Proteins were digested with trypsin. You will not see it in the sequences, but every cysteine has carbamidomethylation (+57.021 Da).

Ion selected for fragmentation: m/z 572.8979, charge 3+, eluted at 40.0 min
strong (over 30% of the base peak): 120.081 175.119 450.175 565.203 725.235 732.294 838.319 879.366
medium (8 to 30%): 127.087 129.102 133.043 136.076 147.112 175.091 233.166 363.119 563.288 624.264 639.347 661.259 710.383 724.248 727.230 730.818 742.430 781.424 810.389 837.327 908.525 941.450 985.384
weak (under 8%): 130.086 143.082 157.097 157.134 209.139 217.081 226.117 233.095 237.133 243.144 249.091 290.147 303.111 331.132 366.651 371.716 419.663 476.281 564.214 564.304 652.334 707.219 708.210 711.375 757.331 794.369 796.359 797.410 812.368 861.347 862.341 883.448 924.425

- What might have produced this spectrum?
  1) NKECEAFICN(deam)CDR (confidence 0.98)

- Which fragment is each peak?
  - 725.235: y5
- 120.081: imm F
- 450.175: y3
- 565.203: y4
- 879.366: b7
- 175.119: y1
- 732.294: b6
- 838.319: y6
- 133.043: imm C(cam)
- 363.119: y5²⁺
- 661.259: b5
- 985.384: y7
- 708.210: y5-NH3
- 290.147: y2
- 366.651: b6²⁺
- 419.663: y6²⁺
- 226.117: b2-NH3
- 862.341: b7-NH3
- 861.347: b7-H2O
- 707.219: y5-H2O
- 331.132: b5²⁺
- 217.081: y3-NH3²⁺
- 243.144: b2

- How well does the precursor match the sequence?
  Since the calculated m/z is 572.8973, the error works out to +1.0 ppm.

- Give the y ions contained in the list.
  y1, y2, y3, y4, y5, y6 and y7.

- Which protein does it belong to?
  Phospholipase A2 (PLA2G1B, P04054, Homo sapiens), residues 110 to 122.

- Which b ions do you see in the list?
  b2, b5, b6 and b7.